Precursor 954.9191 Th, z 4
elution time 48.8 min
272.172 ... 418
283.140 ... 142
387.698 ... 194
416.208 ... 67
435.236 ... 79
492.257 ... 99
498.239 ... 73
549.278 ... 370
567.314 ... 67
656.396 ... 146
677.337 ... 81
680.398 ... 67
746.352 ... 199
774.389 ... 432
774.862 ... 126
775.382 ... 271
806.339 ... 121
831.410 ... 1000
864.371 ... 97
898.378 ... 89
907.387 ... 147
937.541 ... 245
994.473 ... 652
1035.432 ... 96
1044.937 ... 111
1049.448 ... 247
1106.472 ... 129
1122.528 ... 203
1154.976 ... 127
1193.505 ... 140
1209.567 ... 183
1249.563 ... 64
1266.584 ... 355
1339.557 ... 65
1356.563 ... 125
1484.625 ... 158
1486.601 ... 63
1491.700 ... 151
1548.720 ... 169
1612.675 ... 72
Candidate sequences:
#1 QPSGGQMHSGVGSYQQNSMGSYGPQGSQYGPQGGYPR | 90%
Theoretical neutral mass: 3815.6441 Da | Mass error: +0.8 ppm | Cleavages seen: 13 of 36 | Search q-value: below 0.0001 | Order not shown by the fragments: Q1-Y22, P24-Q25, P36-R37
Ions assigned:
| m/z | ion |
|---|---|
| 831.410 | y8 |
| 994.473 | y9 |
| 774.389 | y7 |
| 272.172 | y2 |
| 549.278 | y5 |
| 1266.584 | y12 |
| 1049.448 | b11-NH3 |
| 1122.528 | y10 |
| 746.352 | y14++ |
| 387.698 | y7++ |
| 1209.567 | y11 |
| 1548.720 | y15 |
| 1484.625 | b15-NH3 |
| 1491.700 | y14 |
| 907.387 | b18-NH3++ |
| 283.140 | GPQ internal |
| 1193.505 | b13-NH3 |
| 1106.472 | b12-NH3 |
| 1154.976 | b23-NH3++ |
| 774.862 | y15++ |
| 1356.563 | b14-NH3 |
| 1044.937 | b21-NH3++ |
| 492.257 | y4 |
| 677.337 | y6 |
| 435.236 | y3 |
| 1612.675 | b16-NH3 |
| 416.208 | y8++ |
| 1339.557 | b27-NH3++ |
| 1249.563 | y12-NH3 |

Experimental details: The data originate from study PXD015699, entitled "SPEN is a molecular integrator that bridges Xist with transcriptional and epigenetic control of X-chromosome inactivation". Sample species: Mus musculus. The peptides result from digestion with trypsin. These are HCD spectra acquired on Q Exactive HF-X.